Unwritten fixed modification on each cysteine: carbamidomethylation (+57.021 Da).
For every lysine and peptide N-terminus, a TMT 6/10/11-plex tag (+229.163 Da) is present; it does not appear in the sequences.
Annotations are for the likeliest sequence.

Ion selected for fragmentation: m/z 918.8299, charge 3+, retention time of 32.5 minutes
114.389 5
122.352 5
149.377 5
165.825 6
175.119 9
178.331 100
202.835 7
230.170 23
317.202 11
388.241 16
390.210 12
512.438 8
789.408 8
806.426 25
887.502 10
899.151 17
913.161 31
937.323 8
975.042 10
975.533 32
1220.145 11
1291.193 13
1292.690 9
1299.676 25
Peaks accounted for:
175.119	y1
390.210	y3
975.042	y12(2+)
317.202	b1
388.241	b2
806.426	b6
913.161	precursor-17(3+)
230.170	intact tag
Sequence: SAVGFDYQGKTEKHESQR
Estimated confidence: 90%
Lower-ranked matches: none
Modifications: only the fixed ones; Chemical formula: C112[13C]12H195N30[15N]3O37; Calculated monoisotopic mass: 2753.4705 Da; Intensity explained: 34%; Bonds covered: 5 of 17; Protein: Src substrate cortactin (CTTN, Q14247); Location: 172-189; Protein's organism: Homo sapiens

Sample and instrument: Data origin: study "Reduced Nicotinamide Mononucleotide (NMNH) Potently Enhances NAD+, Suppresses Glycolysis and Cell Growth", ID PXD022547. The sample originates from Homo sapiens. Sample conditions: material: cultured cells. Cleaved with trypsin. Instrument used: Orbitrap Fusion Lumos. Fragmentation used: HCD.